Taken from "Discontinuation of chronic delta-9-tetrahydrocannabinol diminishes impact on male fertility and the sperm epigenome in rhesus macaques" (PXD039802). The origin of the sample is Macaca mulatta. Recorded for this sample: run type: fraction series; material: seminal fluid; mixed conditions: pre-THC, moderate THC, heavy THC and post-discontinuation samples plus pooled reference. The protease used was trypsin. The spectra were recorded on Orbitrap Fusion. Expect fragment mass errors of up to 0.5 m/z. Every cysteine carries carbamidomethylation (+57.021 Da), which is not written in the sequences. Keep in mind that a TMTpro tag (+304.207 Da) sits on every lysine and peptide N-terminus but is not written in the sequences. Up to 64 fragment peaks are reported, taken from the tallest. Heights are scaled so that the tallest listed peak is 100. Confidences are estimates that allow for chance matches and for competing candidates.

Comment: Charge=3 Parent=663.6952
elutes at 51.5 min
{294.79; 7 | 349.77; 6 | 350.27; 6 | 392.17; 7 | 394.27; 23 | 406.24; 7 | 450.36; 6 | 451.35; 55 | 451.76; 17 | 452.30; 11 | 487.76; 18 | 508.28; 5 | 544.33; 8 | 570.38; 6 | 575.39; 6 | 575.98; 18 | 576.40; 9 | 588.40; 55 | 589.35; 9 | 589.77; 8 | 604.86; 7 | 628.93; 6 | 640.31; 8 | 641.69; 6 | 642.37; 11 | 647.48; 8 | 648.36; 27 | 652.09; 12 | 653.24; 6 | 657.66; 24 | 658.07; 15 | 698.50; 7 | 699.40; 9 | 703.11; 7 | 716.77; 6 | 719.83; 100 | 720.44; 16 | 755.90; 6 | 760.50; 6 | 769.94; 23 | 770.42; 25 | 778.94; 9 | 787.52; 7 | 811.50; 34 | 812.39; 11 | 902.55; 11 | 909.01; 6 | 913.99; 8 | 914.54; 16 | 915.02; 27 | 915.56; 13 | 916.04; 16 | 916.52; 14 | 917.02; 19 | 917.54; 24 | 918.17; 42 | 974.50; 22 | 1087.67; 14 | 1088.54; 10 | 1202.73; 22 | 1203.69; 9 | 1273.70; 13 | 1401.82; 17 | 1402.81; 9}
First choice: SQQYYLN[Deamidated]AQHK [confident, 99%]
Chemical formula: C77[13C]14H139N19[15N]4O26
Calculated mass: 1988.0613 Da
Share of listed intensity explained: 46%
Neutral mass: 1988.064 Da
Peak labels: 451.35 is y1; 588.40 is y2; 294.79 is y2^2+; 787.52 is y4; 902.55 is y5; 451.76 is y5^2+; 508.28 is y6^2+; 589.77 is y7^2+; 392.17 is b1; 648.36 is b3; 811.50 is b4; 974.50 is b5; 487.76 is b5^2+; 1087.67 is b6; 544.33 is b6^2+; 1202.73 is b7; 1273.70 is b8; 1401.82 is b9; 769.94 is b10^2+; 570.38 is y2-18; 698.50 is y3-18; 699.40 is y3-17; 658.07 is precursor-18^3+; 589.35 is y2 iso1; 812.39 is b4 iso1; 1088.54 is b6 iso1; 1203.69 is b7 iso1; 1402.81 is b9 iso1